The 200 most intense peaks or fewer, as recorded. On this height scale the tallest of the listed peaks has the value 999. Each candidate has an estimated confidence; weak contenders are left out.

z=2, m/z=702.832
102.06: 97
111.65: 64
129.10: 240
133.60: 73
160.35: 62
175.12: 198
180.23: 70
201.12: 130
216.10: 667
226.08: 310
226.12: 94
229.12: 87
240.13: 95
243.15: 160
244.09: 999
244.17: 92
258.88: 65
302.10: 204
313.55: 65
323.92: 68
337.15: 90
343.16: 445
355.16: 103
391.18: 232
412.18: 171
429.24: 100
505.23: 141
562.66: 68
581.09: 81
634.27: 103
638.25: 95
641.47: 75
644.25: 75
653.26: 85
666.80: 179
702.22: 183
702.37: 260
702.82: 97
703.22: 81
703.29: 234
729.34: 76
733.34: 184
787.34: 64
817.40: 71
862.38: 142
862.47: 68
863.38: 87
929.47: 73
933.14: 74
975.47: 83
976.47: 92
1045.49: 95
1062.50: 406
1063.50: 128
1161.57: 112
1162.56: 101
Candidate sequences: {"NEVSLEVENKED": "secure, 99%"}
Elemental formula: C57H93N15O26
Explained intensity: 58%
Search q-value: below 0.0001
Neutral mass: 1403.649 Da
Peak labels: 391.18 [y3] | 505.23 [y4] | 634.27 [y5] | 733.34 [y6] | 862.38 [y7] | 975.47 [y8] | 1062.50 [y9] | 1161.57 [y10] | 244.09 [b2] | 343.16 [b3] | 226.08 [b2-H2O] | 412.18 [b4-H2O] | 216.10 [a2] | 201.12 [internal-SL] | 229.12 [internal-EV] | 243.15 [internal-NK] | 429.24 [internal-EVSL] | 102.06 [imm. E] | 863.38 [y7 iso1] | 976.47 [y8 iso1] | 1063.50 [y9 iso1] | 1162.56 [y10 iso1]

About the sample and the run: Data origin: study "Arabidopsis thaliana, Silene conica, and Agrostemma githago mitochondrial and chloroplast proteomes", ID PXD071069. Sample conditions: organism: Arabidopsis thaliana; strain: Col-0; material: purified chloroplasts from rosette leaves; time: about 9 weeks after sowing; medium: potting mix, short day (10 h light); extract: PreOmics iST lysis, S-trap tryptic digest. Digestion enzyme: trypsin. Fragmentation by HCD; spectra measured on Q Exactive HF.